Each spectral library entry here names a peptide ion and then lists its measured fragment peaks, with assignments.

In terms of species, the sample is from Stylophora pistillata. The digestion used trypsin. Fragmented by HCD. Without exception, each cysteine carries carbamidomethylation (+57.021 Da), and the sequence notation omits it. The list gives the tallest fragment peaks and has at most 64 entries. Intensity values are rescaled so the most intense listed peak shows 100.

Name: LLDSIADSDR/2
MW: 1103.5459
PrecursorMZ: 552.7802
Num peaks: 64
120.081 59
126.949 8
129.102 34
130.086 7
136.076 33
143.118 8
147.112 10
157.133 47
159.091 35
159.112 18
166.085 9
170.060 21
171.113 9
175.119 65 y1
185.128 25
185.164 24
186.124 20
187.108 18
199.180 75 a2
201.123 18
203.065 6
207.112 27
213.087 6
213.159 10
215.139 8
226.118 6
227.175 26 b2
235.107 15
246.156 7
253.096 46
303.373 15
334.119 21
342.200 7 b3
363.199 7
377.177 24 y3
391.192 9
411.220 7 b4-H2O
504.274 7
512.269 17
544.262 7 p-NH3++
563.241 49 y5
610.791 8
646.365 6
661.316 17
676.326 17 y6
692.372 8
700.403 78
734.848 9
763.357 38 y7
771.436 95
778.374 21
778.865 10
806.388 22
821.413 10
854.469 9
862.448 20
878.387 100 y8
879.379 8
890.473 31
918.463 22
919.470 38
947.417 6
991.480 24
1106.539 6
Confidence in the match: secure

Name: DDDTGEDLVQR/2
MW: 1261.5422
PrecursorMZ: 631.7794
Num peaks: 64
120.081 7
122.081 6
129.102 10
136.075 9
147.113 6
157.133 6
159.076 6 TG internal
166.086 7
171.076 5
173.128 13
175.119 35 y1
185.056 19
185.128 12
187.070 6 GE internal
189.087 9 DT-CO internal
199.071 5 DT-H2O internal
199.180 5
201.124 13 DL-CO internal
203.066 18 a2
203.102 5
217.082 18 DT internal
217.118 27
218.150 6
227.175 5
229.117 8 DL internal
231.061 38 b2
231.097 5
244.165 12
255.145 9
256.092 5 DTG-H2O internal
256.167 27
258.107 5
263.087 8
274.102 6 DTG internal
286.149 5 y2-NH3
303.177 25 y2
328.076 5 b3-H2O
341.254 14
343.208 14
344.212 18
346.088 23 b3
369.249 4
402.245 21 y3
403.146 5 DTGE internal
429.124 6 b4-H2O
447.136 15 b4
458.233 7
459.238 23 y8++
515.331 26 y4
522.262 5
614.270 5
747.371 7
759.399 25 y6
798.403 6 y7-H2O
804.420 5
815.434 9
816.421 100 y7
899.461 6 y8-H2O
917.471 36 y8
933.455 6
1014.480 4 y9-H2O
1032.498 20 y9
1033.484 5
1157.505 5
Confidence in the match: secure

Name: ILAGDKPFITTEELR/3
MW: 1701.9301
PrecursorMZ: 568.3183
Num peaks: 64
120.081 42 immonium F
126.934 3
129.102 96
129.113 4 immonium R
130.086 7
136.076 12
143.118 3
147.113 15
157.134 4 LA-CO internal
169.133 4
173.129 4
175.119 11 y1
183.113 13
185.128 4 LA internal
187.071 3
187.088 4
199.181 64 a2
201.123 10
211.108 7
211.145 7
226.118 16
227.175 27 b2
230.128 3
233.165 11
240.133 3
244.131 12 DK internal
244.164 13
283.140 9
288.203 11 y2
301.149 3 GDK internal
301.186 34
303.377 7
325.187 37
341.183 4 DKP internal
354.175 7
357.179 3 LAGD internal
358.209 16
372.225 10
412.726 4
483.256 4
500.284 8
546.296 4 y4
551.313 3
613.369 8
617.341 9 y10++
647.342 12 y5
656.854 4
658.851 9
703.370 4 y12++
721.376 4
722.883 3
723.373 8
729.392 4
730.388 8 y13-NH3++
738.885 39 y13++
748.385 27 y6
760.436 21
795.428 13 y14++
861.475 12 y7
862.509 9
870.485 16
874.484 18
1008.544 7 y8
1105.587 100 y9
Confidence in the match: secure